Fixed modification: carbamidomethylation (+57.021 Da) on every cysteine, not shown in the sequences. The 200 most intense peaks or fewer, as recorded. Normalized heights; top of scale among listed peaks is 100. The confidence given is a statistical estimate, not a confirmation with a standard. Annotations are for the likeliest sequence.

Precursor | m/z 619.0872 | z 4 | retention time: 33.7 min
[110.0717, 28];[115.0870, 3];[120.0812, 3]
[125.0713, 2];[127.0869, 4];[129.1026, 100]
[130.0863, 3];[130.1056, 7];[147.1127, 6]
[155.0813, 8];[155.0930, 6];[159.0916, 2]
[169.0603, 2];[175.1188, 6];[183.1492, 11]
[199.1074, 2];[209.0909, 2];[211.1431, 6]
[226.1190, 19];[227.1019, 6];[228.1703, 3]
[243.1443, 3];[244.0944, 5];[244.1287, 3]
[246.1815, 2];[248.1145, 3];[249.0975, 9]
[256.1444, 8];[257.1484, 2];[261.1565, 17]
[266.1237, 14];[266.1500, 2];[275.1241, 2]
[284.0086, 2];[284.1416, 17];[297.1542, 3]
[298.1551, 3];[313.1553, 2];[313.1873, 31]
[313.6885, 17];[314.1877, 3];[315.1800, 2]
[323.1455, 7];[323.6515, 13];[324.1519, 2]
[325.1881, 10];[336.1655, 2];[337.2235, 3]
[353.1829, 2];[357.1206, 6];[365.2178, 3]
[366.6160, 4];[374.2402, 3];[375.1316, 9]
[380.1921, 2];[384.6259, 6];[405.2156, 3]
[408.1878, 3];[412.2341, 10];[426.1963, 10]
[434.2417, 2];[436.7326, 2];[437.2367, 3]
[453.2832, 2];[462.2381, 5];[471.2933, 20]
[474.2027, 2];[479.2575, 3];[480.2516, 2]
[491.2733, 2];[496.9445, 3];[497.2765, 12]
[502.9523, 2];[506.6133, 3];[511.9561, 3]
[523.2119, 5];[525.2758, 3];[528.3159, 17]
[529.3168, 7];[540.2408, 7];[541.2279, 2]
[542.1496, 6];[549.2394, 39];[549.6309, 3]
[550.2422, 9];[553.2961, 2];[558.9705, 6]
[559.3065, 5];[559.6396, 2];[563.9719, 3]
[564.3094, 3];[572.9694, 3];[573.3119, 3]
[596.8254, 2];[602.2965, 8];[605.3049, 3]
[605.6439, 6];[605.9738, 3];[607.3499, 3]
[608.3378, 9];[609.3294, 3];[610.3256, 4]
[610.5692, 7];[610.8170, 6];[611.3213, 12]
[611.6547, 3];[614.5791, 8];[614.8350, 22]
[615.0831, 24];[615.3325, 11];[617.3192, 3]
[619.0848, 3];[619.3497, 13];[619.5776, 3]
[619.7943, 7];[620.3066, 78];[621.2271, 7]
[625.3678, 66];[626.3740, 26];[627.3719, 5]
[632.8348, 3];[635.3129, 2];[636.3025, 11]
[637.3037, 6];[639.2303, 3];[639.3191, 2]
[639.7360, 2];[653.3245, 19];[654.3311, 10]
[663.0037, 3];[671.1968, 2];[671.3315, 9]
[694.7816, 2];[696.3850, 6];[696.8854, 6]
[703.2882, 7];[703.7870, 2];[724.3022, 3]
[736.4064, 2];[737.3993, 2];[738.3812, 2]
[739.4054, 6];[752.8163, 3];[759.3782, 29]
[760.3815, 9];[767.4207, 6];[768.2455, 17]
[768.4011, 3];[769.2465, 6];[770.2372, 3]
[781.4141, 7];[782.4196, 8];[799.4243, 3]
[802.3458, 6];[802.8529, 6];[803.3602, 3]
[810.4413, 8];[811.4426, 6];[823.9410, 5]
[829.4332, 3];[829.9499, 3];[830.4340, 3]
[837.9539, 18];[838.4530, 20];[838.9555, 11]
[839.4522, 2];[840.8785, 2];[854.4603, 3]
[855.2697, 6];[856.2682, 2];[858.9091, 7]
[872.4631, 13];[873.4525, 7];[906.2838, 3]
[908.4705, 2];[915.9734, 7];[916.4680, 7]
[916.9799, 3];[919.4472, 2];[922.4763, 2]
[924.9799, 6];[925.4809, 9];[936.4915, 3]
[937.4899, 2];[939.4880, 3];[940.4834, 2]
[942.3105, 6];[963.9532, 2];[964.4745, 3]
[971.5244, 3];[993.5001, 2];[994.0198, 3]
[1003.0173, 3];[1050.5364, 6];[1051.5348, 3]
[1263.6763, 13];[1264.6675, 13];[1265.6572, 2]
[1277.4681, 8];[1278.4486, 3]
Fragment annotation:
y1: 147.1127
y2: 261.1565
y3: 374.2402
y4: 471.2933
y5: 528.3159
y6: 625.3678
y6(2+): 313.1873
y7: 739.4054
y8: 810.4413
y9: 939.4880
y12: 1263.6763
y13(2+): 696.3850
y15(2+): 837.9539
y15(3+): 558.9705
b6: 671.3315
b6(2+): 336.1655
b7: 799.4243
b12(3+): 479.2575
b16(2+): 924.9799
b19(2+): 1050.5364
b20(3+): 738.3812
y1-H2O: 129.1026
y1-NH3: 130.0863
y2-H2O: 243.1443
y2-NH3: 244.1287
y4-H2O: 453.2832
y5-NH3(2+): 256.1444
y6-NH3: 608.3378
y9-NH3: 922.4763
y15-NH3(2+): 829.4332
b2-H2O: 169.0603
b3-H2O: 297.1542
b4-H2O: 426.1963
b5-H2O: 540.2408
b5-NH3: 541.2279
b6-H2O: 653.3245
b7-H2O: 781.4141
b7-NH3: 782.4196
b10-H2O(2+): 596.8254
b14-NH3(2+): 823.9410
b16-H2O(2+): 915.9734
b18-NH3(2+): 993.5001
p-H2O(4+): 614.5791
p-NH3(4+): 614.8350
p(4+): 619.0848
PQV internal: 325.1881
PGPL internal: 365.2178
KPW internal: 412.2341
Imm-W: 159.0916
y1-H2O isotope: 130.1056
y6(2+) isotope: 313.6885
y6(2+) 2nd isotope: 314.1877
y5 isotope: 529.3168
y15(3+) isotope: 559.3065
y15(3+) 2nd isotope: 559.6396
p-NH3(4+) isotope: 615.0831
p-NH3(4+) 2nd isotope: 615.3325
y6 isotope: 626.3740
y6 2nd isotope: 627.3719
b6-H2O isotope: 654.3311
y13(2+) isotope: 696.8854
y8 isotope: 811.4426
y15(2+) isotope: 838.4530
y15(2+) 2nd isotope: 838.9555
y15(2+) 3rd isotope: 839.4522
b16-H2O(2+) isotope: 916.4680
b16(2+) isotope: 925.4809
y9 isotope: 940.4834
Peptide call: EGKENLKPWKPQVEANPGPLNK
Probability correct: 85%
Other possibilities: EGKENLKPWKPRAEANPGPLNK 10%
Mods: none | Formula: C111H177N31O33 | Intensity explained: 47% | Neutral mass: 2472.320 Da | Residues the ladder does not order: E1-L6, P8-W9, P11-Q12

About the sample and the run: The sample originates from Homo sapiens. The proteins were cleaved with trypsin. Fragmentation was done with HCD.